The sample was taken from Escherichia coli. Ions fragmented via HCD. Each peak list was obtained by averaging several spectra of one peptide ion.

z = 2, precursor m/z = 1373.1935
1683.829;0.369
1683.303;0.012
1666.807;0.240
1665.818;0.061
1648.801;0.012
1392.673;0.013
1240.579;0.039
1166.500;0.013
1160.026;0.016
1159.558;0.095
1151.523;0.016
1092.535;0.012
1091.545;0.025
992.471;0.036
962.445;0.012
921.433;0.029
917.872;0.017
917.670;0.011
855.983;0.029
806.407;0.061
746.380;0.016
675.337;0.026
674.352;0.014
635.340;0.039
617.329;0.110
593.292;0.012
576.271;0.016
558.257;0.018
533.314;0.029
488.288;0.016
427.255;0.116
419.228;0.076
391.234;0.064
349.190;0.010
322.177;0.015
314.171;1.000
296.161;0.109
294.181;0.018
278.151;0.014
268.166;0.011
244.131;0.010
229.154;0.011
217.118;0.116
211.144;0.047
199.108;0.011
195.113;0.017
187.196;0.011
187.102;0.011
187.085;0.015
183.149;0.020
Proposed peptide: M(+15.99)TDKLTSLRQYTTVVADTGDIAAMK, probability 0.90
Modifications: oxidation on M1; Chemical formula: C116H197N31O41S2; Calculated monoisotopic mass: 2744.3725 Da; Explained intensity: 28%; Backbone bonds with an ion: 8 of 24; Protein: Transaldolase B (talB, P0A870); Protein's organism: Escherichia coli; Residues whose order the peaks leave open: M1-R9, Q10-V14, T18-D20, I21-A22, M24-K25
Fragment annotation: y(2) = 278.15 | y(3) = 349.19 | y(5) = 533.31 | y(8) = 806.41 | y(9) = 921.43 | y(10) = 992.47 | y(11) = 1091.55 | y(11) M+1 = 1092.54 | y(16)-H2O = 1665.82 | y(16)-NH3 = 1666.81 | y(16) = 1683.83